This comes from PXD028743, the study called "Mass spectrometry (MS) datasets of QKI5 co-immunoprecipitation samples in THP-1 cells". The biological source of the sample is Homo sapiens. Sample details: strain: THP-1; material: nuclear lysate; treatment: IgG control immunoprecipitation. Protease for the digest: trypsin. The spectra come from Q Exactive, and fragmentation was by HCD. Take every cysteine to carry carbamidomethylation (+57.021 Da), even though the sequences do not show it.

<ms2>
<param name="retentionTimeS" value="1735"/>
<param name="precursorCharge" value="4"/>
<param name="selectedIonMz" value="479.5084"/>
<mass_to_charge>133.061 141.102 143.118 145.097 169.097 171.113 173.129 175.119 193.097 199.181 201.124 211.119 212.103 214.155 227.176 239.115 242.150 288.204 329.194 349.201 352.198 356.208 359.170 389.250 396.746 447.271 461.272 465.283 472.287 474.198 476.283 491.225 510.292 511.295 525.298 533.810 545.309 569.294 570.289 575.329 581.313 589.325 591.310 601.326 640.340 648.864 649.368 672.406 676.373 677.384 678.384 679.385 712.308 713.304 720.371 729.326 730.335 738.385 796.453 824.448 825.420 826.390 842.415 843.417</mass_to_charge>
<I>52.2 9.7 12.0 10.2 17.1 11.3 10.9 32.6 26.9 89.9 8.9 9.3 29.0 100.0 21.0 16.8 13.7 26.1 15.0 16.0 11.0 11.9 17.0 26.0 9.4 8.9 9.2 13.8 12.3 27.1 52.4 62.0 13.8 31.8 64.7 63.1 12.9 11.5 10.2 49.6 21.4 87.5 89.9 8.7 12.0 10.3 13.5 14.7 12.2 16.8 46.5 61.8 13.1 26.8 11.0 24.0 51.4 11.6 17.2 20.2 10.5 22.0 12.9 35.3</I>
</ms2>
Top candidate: TARPPLREQQFN[Deamidated]STIR 99%
Calculated monoisotopic mass: 1914.0072 Da
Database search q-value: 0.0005
Observed mass: 1914.004 Da
Order taken from the database: T1-R3, P4-R7
Fragment matches: 591.310 [y5] | 589.325 [b10^2] | 525.298 [b9^2] | 476.283 [y4] | 175.119 [y1] | 288.204 [y2] | 389.250 [y3] | 329.194 [b3] | 738.385 [y6] | 720.371 [b12^2] | 145.097 [a2] | 396.746 [b7^2] | 461.272 [b8^2]